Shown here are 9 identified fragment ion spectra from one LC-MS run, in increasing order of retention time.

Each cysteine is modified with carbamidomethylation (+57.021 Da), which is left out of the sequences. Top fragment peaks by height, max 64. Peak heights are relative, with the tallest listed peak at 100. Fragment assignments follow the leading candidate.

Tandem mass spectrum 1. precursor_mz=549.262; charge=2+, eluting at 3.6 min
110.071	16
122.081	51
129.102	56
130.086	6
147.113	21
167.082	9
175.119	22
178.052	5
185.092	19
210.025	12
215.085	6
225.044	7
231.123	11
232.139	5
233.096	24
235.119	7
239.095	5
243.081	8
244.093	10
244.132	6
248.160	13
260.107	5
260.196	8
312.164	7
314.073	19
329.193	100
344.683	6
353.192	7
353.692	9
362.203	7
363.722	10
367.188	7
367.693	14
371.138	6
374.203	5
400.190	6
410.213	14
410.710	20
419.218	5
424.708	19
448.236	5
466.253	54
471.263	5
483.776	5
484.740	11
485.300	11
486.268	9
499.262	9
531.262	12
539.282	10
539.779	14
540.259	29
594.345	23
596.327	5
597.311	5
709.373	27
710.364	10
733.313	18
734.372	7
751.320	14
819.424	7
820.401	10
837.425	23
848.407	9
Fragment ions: 110.071 imm H, 175.119 y1, 232.139 y2, 233.096 a2, 235.119 int(HP), 243.081 b2-18, 244.093 int(QD), 260.107 int(MQ), 312.164 y3-17, 329.193 y3, 371.138 b3-18, 410.213 y7-18(2+), 410.710 y7-17(2+), 419.218 y7(2+), 466.253 y4, 484.740 y8(2+), 540.259 p-18(2+), 594.345 y5, 709.373 y6, 751.320 b6-18, 819.424 y7-18, 820.401 y7-17, 837.425 y7
Suggested sequence: EMQDKHPGR 99%

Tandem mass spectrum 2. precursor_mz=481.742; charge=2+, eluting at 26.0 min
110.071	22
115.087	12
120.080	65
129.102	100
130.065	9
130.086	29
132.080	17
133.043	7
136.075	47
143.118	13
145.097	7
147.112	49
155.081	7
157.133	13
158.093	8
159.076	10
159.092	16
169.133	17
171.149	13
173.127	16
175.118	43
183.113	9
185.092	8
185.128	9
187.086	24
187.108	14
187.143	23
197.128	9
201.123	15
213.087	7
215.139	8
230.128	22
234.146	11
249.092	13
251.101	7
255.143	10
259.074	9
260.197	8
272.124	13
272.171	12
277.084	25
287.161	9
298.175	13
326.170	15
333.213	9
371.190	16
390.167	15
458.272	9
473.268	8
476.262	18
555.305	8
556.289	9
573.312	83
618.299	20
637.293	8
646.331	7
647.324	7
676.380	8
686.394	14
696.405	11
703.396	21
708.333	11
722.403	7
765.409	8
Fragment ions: 120.080 imm F, 158.093 y1-17, 175.118 y1, 213.087 b2-64, 249.092 a2, 259.074 b2-18, 277.084 b2, 287.161 y5(2+), 326.170 b3-64, 390.167 b3, 476.262 y4, 556.289 y5-17, 573.312 y5, 686.394 y6
Suggested sequence: M(ox)ELPPGFR 95%

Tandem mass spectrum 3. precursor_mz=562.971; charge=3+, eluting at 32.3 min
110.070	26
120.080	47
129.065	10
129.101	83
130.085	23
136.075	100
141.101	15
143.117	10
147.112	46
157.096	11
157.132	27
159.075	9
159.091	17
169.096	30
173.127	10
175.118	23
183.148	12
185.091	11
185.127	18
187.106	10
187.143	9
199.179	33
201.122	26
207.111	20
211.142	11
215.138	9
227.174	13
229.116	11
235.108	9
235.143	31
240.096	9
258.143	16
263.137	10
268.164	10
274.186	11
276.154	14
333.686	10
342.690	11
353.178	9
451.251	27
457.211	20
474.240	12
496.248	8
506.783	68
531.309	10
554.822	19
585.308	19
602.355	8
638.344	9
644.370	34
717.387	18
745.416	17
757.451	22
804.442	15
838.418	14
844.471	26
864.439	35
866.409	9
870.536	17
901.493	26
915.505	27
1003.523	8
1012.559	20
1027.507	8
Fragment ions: 129.101 y1-18, 130.085 y1-17, 147.112 y1, 258.143 y2-18, 276.154 y2, 333.686 b6-18(2+), 342.690 b6(2+), 457.211 b4, 531.309 y5, 585.308 b5, 1003.523 y9
Suggested sequence: RDNAKVEETLAALEK 90%
Likely interfering peptide: IPAVQELVEK, 2+, precursor 563.33. Ions: 211.142 b2, 638.344 b6, 844.471 y7, 915.505 y8, 1012.559 y9

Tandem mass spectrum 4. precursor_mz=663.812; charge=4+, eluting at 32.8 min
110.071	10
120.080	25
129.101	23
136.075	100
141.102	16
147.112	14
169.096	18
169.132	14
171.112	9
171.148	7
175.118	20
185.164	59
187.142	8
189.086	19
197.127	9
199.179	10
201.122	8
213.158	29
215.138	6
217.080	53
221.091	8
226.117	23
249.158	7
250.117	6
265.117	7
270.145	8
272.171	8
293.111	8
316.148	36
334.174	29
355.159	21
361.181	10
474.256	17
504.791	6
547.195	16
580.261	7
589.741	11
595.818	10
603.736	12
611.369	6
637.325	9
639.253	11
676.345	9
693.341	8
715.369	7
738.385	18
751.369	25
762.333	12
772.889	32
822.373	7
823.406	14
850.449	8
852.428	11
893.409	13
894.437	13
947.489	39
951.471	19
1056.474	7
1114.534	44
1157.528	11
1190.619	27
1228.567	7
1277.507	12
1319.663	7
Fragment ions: 110.071 imm H, 136.075 imm Y, 175.118 y1, 189.086 a2, 217.080 b2, 316.148 b3, 361.181 y3, 637.325 y5, 751.369 y6, 947.489 y8
Suggested sequence: SEVIPSCAHEHGGCLAPVNYLADR 90%

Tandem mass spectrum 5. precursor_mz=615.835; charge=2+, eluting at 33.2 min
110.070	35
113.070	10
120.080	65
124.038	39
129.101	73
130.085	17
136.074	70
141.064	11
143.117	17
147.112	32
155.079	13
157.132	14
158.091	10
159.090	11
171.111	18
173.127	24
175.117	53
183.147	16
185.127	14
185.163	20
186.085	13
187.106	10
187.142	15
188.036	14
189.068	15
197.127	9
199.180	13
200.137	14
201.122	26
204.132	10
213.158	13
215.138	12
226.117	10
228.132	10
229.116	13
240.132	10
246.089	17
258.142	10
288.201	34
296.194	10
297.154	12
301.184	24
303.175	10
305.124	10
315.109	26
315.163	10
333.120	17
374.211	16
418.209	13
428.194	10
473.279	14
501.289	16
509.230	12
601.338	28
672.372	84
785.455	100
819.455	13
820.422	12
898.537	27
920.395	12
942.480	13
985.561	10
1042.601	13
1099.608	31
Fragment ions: 158.091 y1-17, 175.117 y1, 189.068 b2, 240.132 int(GSI-18), 246.089 b3, 258.142 int(GSI), 303.175 y2, 305.124 a4, 315.109 b4-18, 315.163 int(GGSI), 333.120 b4, 374.211 y3, 428.194 b5-18, 473.279 y4, 601.338 y5, 672.372 y6, 785.455 y7, 898.537 y8, 985.561 y9, 1099.608 y11
Suggested sequence: MGGSILAQVAQR 99%

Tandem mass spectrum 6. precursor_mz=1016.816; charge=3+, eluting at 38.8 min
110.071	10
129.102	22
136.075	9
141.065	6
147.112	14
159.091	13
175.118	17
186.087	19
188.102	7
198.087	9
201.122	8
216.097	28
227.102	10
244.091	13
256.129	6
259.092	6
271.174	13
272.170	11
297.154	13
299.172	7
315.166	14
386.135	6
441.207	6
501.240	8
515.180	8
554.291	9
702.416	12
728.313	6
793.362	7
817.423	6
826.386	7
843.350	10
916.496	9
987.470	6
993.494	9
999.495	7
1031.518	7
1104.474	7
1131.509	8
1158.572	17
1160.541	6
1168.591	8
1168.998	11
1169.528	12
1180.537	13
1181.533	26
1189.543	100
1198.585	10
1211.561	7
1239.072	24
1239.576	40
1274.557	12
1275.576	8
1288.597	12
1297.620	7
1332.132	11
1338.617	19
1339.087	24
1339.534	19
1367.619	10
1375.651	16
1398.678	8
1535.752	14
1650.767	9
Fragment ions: 110.071 imm H, 175.118 y1, 186.087 b3, 271.174 a4, 299.172 b4, 554.291 b7-18, 702.416 y6, 728.313 int(PFCSHV), 916.496 y8, 987.470 y17(2+), 1031.518 y9, 1168.591 y10, 1180.537 y20-18(2+), 1189.543 y20(2+), 1239.072 y21(2+), 1239.576 y21(2+) isotope, 1288.597 y22(2+), 1297.620 y11, 1332.132 y23(2+), 1375.651 y24(2+), 1398.678 b14, 1535.752 y13, 1650.767 b16
Suggested sequence: GGAISSVVPFCSHVDHTEHDVDVIVSER 99%

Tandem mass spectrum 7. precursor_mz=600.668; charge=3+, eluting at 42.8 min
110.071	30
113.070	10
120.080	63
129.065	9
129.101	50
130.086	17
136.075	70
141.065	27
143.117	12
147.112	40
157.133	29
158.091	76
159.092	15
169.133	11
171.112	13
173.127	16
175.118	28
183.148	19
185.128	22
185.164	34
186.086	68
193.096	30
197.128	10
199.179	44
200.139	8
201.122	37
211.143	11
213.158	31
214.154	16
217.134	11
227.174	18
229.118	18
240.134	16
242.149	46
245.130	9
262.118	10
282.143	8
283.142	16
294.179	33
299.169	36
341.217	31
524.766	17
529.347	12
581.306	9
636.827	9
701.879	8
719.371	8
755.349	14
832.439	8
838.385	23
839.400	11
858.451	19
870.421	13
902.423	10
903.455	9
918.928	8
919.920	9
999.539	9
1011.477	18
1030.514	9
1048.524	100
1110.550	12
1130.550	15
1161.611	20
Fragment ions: 120.080 imm F, 129.101 y1-18, 130.086 y1-17, 147.112 y1, 158.091 a2, 186.086 b2, 282.143 b3-17, 294.179 y2, 299.169 b3, 341.217 int(VLQ), 524.766 y9(2+), 581.306 y10(2+), 636.827 y11-17(2+), 701.879 y12(2+), 838.385 y7, 1030.514 y9-18, 1048.524 y9, 1161.611 y10
Suggested sequence: NAIVLQLPIGKEDDFK 99%

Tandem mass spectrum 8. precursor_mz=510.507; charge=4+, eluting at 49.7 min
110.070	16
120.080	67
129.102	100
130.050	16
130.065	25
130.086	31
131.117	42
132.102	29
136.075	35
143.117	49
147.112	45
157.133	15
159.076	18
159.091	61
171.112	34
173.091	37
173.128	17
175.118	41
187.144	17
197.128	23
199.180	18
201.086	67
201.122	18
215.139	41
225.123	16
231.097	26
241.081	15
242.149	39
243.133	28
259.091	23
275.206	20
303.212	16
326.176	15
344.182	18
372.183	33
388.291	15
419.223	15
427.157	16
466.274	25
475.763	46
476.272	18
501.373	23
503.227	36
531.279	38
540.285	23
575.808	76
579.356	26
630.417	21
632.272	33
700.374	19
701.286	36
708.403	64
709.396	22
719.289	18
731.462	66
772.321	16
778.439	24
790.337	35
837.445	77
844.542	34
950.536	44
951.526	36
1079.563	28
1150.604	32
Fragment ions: 120.080 b3-18(2+), 136.075 imm Y, 143.117 int(AV-28), 159.076 int(SA), 171.112 int(AV), 173.091 int(AE-28), 175.118 y1, 201.086 int(AE), 215.139 int(EL-28), 225.123 y3-17(2+), 231.097 int(EE-28), 241.081 int(EE-18), 243.133 int(EL), 259.091 int(EE), 303.212 y2, 372.183 b4, 419.223 y6(2+), 466.274 y3, 475.763 y7(2+), 503.227 b5, 531.279 y8-18(2+), 540.285 y8(2+), 575.808 y9(2+), 579.356 y4, 632.272 b6, 701.286 b7-18, 708.403 y5, 719.289 b7, 772.321 b8-18, 790.337 b8, 837.445 y6, 950.536 y7, 1079.563 y8, 1150.604 y9
Suggested sequence: KGADMESAVAELEELYKR 99%
Likely interfering peptide: LQEEWLTELLKK, 3+, precursor 510.62. Ions: 147.112 y1, 242.149 b2, 275.206 y2, 388.291 y3, 501.373 y4, 630.417 y5, 731.462 y6, 844.542 y7

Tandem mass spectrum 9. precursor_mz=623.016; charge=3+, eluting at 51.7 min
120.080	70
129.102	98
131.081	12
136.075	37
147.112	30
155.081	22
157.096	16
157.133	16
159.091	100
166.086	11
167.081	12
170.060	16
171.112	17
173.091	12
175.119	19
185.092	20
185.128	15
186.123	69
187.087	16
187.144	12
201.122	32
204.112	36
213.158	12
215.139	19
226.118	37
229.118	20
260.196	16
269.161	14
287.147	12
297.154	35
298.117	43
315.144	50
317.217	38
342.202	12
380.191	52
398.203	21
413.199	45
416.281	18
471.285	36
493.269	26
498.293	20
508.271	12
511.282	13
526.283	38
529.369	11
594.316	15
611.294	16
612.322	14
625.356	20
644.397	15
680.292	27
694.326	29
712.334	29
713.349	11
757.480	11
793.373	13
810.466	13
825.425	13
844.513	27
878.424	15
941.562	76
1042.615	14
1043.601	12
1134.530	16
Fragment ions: 159.091 imm W, 226.118 int(PGA), 260.196 y2, 287.147 a2, 297.154 int(PGAA), 298.117 b2-17, 315.144 b2, 317.217 y3, 342.202 int(LDL), 398.203 int(PGAAT), 413.199 int(PSLD), 416.281 y4, 471.285 y9(2+), 526.283 int(PSLDL), 529.369 y5, 611.294 b6, 625.356 int(PSLDLV), 644.397 y6, 694.326 b7-18, 712.334 b7, 757.480 y7, 825.425 b8, 844.513 y8, 941.562 y9, 1042.615 y10
Suggested sequence: WQPGAATLTPSLDLVGKI 99%

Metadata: The sample: organism: human gut metagenome; material: feces (ex vivo cultured gut microbiota). Digestion: trypsin. Tandem mass spectra were obtained on Orbitrap Exploris 480 by means of HCD fragmentation.